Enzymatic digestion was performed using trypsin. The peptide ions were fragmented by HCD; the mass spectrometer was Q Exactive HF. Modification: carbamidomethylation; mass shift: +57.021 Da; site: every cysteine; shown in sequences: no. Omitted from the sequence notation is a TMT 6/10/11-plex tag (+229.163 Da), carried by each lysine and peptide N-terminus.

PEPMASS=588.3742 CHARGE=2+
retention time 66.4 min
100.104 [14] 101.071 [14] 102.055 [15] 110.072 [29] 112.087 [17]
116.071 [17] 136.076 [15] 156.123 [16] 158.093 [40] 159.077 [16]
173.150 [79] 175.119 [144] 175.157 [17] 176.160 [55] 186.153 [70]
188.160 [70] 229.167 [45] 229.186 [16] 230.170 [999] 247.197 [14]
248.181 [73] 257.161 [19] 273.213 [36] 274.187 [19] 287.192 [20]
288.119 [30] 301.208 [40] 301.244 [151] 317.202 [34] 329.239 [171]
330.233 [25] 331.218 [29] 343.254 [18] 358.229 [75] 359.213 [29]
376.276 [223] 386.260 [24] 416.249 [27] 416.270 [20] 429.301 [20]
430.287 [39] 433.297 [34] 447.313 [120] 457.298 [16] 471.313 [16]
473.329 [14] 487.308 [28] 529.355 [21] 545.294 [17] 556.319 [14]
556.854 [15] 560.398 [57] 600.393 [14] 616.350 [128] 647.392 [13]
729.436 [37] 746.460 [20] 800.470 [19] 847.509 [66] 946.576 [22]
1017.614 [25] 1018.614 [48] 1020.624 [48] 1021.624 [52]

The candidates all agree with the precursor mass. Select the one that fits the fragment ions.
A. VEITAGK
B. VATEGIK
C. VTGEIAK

C. Matches (b and y ions) = 5 for A, 4 for B and 11 for C.

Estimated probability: 0.99
Marked peaks:
102.055: imm(E)
230.170: whole tag
288.119: internal TGE
301.244: a_1
329.239: b_1
376.276: y_1
429.301: y_2-H2O
430.287: b_2
447.313: y_2
487.308: b_3
560.398: y_3
616.350: b_4
729.436: b_5
746.460: y_5
800.470: b_6
847.509: y_6